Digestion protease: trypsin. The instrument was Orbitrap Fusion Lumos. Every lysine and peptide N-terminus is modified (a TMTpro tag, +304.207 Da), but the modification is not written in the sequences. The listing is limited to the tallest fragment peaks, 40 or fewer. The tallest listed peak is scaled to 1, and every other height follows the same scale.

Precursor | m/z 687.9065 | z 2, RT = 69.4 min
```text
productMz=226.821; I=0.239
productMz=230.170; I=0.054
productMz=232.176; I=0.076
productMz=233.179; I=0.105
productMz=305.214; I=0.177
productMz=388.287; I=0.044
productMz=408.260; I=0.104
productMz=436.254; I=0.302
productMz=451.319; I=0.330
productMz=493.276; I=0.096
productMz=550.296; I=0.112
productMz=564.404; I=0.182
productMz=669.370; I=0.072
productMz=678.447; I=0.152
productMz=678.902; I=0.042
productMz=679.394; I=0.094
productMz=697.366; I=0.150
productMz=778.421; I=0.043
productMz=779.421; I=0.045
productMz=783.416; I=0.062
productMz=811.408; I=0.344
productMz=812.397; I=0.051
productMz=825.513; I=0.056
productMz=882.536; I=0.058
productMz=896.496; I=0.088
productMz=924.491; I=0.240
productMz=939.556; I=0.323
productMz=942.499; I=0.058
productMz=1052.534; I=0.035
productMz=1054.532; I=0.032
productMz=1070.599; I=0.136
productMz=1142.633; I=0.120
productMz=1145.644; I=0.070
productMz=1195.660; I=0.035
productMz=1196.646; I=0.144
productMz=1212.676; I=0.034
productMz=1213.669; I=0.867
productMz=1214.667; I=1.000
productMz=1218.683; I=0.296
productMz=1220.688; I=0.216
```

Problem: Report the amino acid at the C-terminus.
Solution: Lysine, symbol K.

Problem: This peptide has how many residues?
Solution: The peptide has 7 residues.

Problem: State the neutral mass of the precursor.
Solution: 1373.798 Da [(m/z − 1.00728) × 2].

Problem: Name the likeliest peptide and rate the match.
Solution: MGGFNLK
Est. probability: 99%
Other candidates: none found

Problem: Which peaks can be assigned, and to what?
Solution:
305.21 intact tag
408.26 a1
436.25 b1
451.32 y1
493.28 b2
550.30 b3
564.40 y2
669.37 a4
678.45 y3
678.90 prec-H2O 2+
679.39 prec-NH3 2+
697.37 b4
783.42 a5
811.41 b5
825.51 y4
882.54 y5
896.50 a6
924.49 b6
939.56 y6